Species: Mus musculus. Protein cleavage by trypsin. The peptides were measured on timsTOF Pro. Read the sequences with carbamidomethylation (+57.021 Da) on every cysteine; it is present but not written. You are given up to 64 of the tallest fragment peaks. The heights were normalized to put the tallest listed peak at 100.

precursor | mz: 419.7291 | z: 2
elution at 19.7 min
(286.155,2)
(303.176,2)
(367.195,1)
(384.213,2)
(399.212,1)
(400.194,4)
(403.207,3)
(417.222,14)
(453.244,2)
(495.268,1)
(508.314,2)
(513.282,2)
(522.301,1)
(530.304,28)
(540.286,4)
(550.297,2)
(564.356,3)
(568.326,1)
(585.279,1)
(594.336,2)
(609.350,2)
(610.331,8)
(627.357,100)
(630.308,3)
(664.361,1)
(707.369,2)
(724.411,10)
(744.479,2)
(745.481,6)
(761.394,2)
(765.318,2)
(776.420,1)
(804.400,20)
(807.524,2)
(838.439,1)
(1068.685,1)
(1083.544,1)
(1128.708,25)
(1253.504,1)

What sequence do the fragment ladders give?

Since the precursor at m/z 419.7291 has charge 2+, its neutral mass is 837.444 Da.

y series, C-terminal residue first, counted from water plus a proton (19.018):
y? 303.176: +284.158 = a gap that may be Q + R (this step gives no order)
y? 417.222: +114.046 = N
y? 530.304: +113.082 = L/I
y? 627.357: +97.053 = P
y? 724.411: +97.054 = P
Between the last y ion and the whole peptide (MH+): 114.04 = N

Result: NPPLN{284.158}, incomplete where a mass is shown. I and L are not distinguished.

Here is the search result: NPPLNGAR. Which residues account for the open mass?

284.158: GAR, 284.160 by calculation
Calculated mass 837.446 Da; observed 837.444 Da.

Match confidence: firm
Peak labels:
| m/z | ion |
|---|---|
| 286.155 | y3-NH3 |
| 303.176 | y3 |
| 399.212 | y4-H2O |
| 400.194 | y4-NH3 |
| 417.222 | y4 |
| 453.244 | int(PLNGA) |
| 513.282 | y5-NH3 |
| 530.304 | y5 |
| 550.297 | int(PPLNGA) |
| 610.331 | y6-NH3 |
| 627.357 | y6 |
| 724.411 | y7 |